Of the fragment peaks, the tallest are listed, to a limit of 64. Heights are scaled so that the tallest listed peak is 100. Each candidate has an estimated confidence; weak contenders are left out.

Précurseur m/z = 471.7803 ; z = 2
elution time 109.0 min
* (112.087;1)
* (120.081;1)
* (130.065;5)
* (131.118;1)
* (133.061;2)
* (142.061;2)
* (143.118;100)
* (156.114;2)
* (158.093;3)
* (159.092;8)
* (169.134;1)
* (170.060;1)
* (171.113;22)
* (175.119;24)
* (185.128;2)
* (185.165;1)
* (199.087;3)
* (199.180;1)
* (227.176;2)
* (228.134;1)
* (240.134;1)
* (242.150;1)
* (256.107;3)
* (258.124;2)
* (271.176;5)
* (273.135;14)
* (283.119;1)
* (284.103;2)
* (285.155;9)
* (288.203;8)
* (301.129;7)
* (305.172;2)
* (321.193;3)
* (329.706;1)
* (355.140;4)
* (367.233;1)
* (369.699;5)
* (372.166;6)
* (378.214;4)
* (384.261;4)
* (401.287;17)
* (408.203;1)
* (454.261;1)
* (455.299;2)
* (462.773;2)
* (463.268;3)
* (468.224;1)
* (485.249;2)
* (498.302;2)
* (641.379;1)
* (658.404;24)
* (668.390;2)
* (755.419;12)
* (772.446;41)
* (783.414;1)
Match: GINWALLR
Confidence in the match: 0.98
Calculated monoisotopic mass: 941.5447 Da
Matched intensity: 87%
Backbone bonds with an ion: 5 of 7
Residues the ladder does not order: G1-I2, W4-A5
Annotated peaks: imm R-NH3 at 112.087, a2 at 143.118, y1-NH3 at 158.093, imm W at 159.092, b2 at 171.113, y1 at 175.119, int(AL) at 185.128, int(LL-CO) at 199.180, int(LL) at 227.176, int(IN) at 228.134, int(WA) at 258.124, y2-NH3 at 271.176, int(NW-CO) at 273.135, b3 at 285.155, y2 at 288.203, int(NW) at 301.129, y5-NH3++ at 321.193, y5++ at 329.706, int(NWA) at 372.166, y6-NH3++ at 378.214, y3-NH3 at 384.261, y3 at 401.287, y4-NH3 at 455.299, prec-H2O++ at 462.773, prec-NH3++ at 463.268, int(INWA) at 485.249, y5-NH3 at 641.379, y5 at 658.404, y6-NH3 at 755.419, y6 at 772.446

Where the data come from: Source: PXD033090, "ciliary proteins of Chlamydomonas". This sample is of Chlamydomonas reinhardtii origin. Recorded for this sample: strain: 21gr (CC-1690, mt+); genotype: wild type; material: cilia. Cleavage enzyme: trypsin. The mass spectrometer used was Q Exactive HF, with HCD as the fragmentation method.